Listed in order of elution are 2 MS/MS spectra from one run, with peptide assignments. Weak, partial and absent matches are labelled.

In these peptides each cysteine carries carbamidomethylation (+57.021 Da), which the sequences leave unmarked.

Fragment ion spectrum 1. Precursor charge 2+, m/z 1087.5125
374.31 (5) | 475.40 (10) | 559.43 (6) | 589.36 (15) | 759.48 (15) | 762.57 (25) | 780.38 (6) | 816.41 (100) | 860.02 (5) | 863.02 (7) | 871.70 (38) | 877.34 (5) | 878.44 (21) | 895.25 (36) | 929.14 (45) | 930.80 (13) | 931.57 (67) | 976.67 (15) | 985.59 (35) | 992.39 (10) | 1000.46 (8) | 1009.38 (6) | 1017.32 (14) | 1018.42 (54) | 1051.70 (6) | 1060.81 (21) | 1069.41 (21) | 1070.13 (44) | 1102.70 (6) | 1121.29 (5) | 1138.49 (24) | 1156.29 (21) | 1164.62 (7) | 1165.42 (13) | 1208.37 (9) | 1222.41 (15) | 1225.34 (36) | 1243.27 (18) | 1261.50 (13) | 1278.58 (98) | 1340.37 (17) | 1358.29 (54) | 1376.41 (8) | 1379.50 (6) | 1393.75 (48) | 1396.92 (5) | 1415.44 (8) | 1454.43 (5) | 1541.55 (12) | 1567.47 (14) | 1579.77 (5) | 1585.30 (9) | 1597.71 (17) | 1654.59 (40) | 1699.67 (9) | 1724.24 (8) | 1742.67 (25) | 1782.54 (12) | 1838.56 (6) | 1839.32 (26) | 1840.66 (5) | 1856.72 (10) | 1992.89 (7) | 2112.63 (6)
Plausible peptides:
  GFLNSGGFDGGFSN(deam)GGLNTGGLK 0.99
Modified residues: deamidation on N14
Theoretical neutral mass: 2173.0076 Da
Protein's organism: Nephila pilipes
Neutral mass: 2173.010 Da
Fragment annotation: y4 = 374.31, y5 = 475.40, y6 = 589.36, y8 = 759.48, b8 = 780.38, y9 = 816.41, y19-H2O++ = 863.02, y19++ = 871.70, b9-H2O = 877.34, b9-NH3 = 878.44, b9 = 895.25, y20++ = 929.14, y10 = 931.57, y21++ = 985.59, b11-NH3 = 992.39, y11-H2O = 1000.46, b11 = 1009.38, y11 = 1018.42, b12-H2O = 1138.49, b12 = 1156.29, y12 = 1165.42, y13 = 1222.41, b13-H2O = 1225.34, b13 = 1243.27, y14-H2O = 1261.50, b14-H2O = 1340.37, b14 = 1358.29, y15-H2O = 1376.41, b15 = 1415.44, b16-H2O = 1454.43, y16 = 1541.55, b17-H2O = 1567.47, b18 = 1699.67, y19 = 1742.67, b19-H2O = 1782.54, y20-H2O = 1838.56, b20-NH3 = 1840.66, y20 = 1856.72

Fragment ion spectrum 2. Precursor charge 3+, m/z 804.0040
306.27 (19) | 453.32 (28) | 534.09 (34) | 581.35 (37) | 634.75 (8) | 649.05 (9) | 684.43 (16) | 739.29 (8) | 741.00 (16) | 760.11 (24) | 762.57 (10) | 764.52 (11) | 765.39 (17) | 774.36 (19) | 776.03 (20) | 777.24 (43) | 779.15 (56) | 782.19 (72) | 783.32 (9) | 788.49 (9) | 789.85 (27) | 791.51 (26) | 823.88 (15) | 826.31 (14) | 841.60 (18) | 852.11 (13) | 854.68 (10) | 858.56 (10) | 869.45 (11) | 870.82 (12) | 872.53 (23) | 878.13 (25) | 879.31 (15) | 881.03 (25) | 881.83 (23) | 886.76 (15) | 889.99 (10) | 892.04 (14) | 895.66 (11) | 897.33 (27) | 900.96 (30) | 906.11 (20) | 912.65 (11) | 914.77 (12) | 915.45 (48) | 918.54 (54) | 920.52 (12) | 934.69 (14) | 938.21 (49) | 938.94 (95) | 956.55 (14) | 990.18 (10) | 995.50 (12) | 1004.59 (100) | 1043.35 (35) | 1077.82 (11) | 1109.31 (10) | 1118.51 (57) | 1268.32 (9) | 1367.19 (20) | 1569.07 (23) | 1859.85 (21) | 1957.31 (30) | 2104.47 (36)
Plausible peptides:
  TN(-nh3)GFMDDQSSSDVSDFLQFMR 0.70
Neutral mass: 2408.990 Da
Fragment annotation: y2 = 306.27, y3 = 453.32, b5 = 534.09, y4 = 581.35, b12++ = 634.75, b6 = 649.05, b13++ = 684.43, y13++ = 760.11, y14++ = 823.88, b16++ = 858.56, b8 = 892.04, b17++ = 915.45, y16++ = 938.94, y7 = 956.55, y17-H2O++ = 995.50, y17++ = 1004.59, y8 = 1043.35, y18++ = 1077.82, b20-H2O++ = 1109.31, b20++ = 1118.51, b12 = 1268.32, b13 = 1367.19, b19 = 2104.47

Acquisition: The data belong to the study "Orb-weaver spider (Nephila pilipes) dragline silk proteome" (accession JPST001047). Species sampled: Nephila pilipes. Proteomic characterisation of dragline silk from the orb-weaver spider Nephila pilipes. Three silk samples were each analysed in three repeated injections; there are no experimental groups. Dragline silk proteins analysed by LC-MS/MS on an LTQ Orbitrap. Sample details: material: dragline silk. Digestion of the proteins employed trypsin. These spectra were measured on LTQ Orbitrap. Expect fragment mass errors of up to 0.5 m/z.